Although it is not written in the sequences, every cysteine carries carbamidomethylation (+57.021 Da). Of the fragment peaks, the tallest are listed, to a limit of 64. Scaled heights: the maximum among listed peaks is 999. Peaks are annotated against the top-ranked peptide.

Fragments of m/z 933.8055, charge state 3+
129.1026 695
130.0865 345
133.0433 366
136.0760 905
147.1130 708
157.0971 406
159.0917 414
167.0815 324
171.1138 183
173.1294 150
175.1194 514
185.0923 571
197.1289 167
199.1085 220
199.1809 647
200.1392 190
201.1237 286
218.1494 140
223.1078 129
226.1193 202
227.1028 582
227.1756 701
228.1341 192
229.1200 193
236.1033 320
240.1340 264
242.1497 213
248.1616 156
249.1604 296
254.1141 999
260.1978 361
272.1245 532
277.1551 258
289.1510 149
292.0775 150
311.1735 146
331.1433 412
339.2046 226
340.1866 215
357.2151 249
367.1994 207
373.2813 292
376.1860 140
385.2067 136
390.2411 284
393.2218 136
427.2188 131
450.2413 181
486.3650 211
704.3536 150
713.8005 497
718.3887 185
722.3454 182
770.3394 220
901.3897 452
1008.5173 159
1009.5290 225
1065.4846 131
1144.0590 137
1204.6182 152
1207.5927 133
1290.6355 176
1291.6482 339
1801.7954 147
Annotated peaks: 129.1026 y1-18, 130.0865 y1-17, 147.1130 y1, 226.1193 b3, 260.1978 y2, 373.2813 y3, 486.3650 y4, 1144.0590 y20^2+, 1204.6182 y10-18
Candidate: GAPSSLPEISSAHSQQMDDLFDILIK, possible
Measured neutral mass: 2798.395 Da

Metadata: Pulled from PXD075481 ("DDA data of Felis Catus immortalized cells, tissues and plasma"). Material from Felis catus was analysed. Recorded for this sample: material: brain tissue; health: healthy. The sample was digested using trypsin. Spectra were acquired by HCD fragmentation; the instrument was Q Exactive HF.